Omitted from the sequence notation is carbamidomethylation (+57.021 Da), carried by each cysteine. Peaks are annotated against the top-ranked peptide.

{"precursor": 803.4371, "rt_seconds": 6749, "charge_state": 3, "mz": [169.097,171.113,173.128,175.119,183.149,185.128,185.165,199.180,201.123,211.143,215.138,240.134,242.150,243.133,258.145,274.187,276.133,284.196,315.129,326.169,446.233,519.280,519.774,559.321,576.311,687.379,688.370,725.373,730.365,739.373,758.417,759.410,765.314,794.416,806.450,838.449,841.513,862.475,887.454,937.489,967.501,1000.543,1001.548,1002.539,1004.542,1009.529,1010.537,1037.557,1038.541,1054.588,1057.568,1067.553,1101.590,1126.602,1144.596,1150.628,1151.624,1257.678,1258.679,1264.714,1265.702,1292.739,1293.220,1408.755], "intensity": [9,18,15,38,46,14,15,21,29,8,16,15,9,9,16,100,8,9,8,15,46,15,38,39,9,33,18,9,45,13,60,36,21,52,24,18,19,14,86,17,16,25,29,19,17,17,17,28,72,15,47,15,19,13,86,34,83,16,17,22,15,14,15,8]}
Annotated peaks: y(1) = 175.119, y(2) = 274.187, y(4) = 446.233, y(5) = 559.321, y(6) = 687.379, y(7) = 758.417, y(8) = 887.454, y(9) = 1000.543, y(10) = 1057.568, y(11) = 1144.596, y(12) = 1257.678, b(3) = 276.133, b(7) = 725.373, b(8) = 838.449, b(9) = 967.501, b(10) = 1038.541, b(10)++ = 519.774, b(11) = 1151.624, b(11)++ = 576.311, b(12) = 1264.714, b(14) = 1408.755, b(20)++ = 1010.537, y(11)-H2O = 1126.602, b(20)-H2O++ = 1001.548, GI internal = 171.113, IS-CO internal = 173.128, LA internal = 185.128, IS internal = 201.123, IQ[+0.9840]-CO internal = 215.138, ISG-H2O internal = 240.134, QL internal = 242.150, IQ[+0.9840] internal = 243.133, ISG internal = 258.145, y(12) iso1 = 1258.679
Likeliest peptide: FGAQLAHIQ[+0.9840]ALISGIEAQLGDVR
Posterior probability: 98%
Other contenders: nothing close
Modified residues: deamidation on Q9; Chemical formula: C107H174N30O33; Monoisotopic mass: 2407.2860 Da; Error: +1.5 ppm; Intensity explained: 64%; Bonds covered: 17 of 22; From protein: Keratin, type I cytoskeletal 19 (KRT19, P08727); Position in protein: 331-353; Protein's organism: Homo sapiens; Measured neutral mass: 2407.289 Da; Residues the ladder does not order: F1-A3, Q4-H7

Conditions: The sample is from Homo sapiens. Sample details: material: lung tissue; clinical group: lung adenocarcinoma tumor; method: nanoLC-MS/MS, Q Exactive Plus, data-dependent, label-free. Protease: trypsin. The data were collected using HCD fragmentation.